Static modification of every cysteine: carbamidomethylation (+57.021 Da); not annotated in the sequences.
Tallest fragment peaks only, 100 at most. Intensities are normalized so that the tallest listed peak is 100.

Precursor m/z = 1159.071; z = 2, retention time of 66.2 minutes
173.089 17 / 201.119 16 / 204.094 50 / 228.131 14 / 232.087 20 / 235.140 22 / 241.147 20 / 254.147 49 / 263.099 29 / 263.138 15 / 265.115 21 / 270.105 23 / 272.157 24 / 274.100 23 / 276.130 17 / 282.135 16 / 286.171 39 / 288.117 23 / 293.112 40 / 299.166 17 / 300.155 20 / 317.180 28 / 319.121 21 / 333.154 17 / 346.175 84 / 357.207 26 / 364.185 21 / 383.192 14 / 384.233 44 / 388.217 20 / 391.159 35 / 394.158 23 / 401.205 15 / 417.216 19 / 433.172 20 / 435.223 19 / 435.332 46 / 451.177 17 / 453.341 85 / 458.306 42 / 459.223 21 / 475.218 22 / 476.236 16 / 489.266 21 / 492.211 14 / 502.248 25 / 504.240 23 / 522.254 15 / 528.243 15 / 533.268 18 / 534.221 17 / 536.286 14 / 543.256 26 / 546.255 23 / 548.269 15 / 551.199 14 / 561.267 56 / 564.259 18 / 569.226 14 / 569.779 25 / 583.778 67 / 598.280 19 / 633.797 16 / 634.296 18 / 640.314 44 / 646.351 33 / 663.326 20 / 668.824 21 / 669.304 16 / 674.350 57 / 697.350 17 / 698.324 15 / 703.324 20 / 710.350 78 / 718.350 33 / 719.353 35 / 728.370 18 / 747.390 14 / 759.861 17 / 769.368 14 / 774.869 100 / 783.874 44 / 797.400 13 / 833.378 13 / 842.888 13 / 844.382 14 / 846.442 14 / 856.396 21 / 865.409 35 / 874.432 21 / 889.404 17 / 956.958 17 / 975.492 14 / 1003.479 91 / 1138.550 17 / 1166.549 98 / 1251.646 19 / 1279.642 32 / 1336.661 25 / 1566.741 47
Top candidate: LGGRPTYEEYLGTEYVTAIAN
Reliability: almost certain, 99%
Molecular formula: C104H157N25O35
Calculated mass: 2316.1274 Da
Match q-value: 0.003
Observed mass: 2316.127 Da
Specificity: one end was not made by the enzyme
Residues the ladder does not order: L1-G3, P5-E8, A20-N21
Marked peaks:
204.094 y2
228.131 b3
270.105 int(GTE-H2O)
288.117 int(GTE)
300.155 y3-NH3
317.180 y3
346.175 int(YVT-H2O)
364.185 int(YVT)
384.233 b4
388.217 y4
394.158 int(TYE)
401.205 int(LGTE)
435.223 int(YLGT)
451.177 int(GTEY)
489.266 y5
583.778 b10 2+
640.314 b11 2+
668.824 b12 2+
710.350 b13-H2O 2+
719.353 b13 2+
728.370 b7-NH3
774.869 b14-H2O 2+
783.874 b14 2+
846.442 a8
856.396 b15-H2O 2+
865.409 b15 2+
874.432 b8
956.958 b17-NH3 2+
975.492 a9
1003.479 b9
1138.550 a10
1166.549 b10
1279.642 b11
1336.661 b12
1566.741 b14

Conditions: Protein cleavage by trypsin. The experiment used impact II as its mass spectrometer.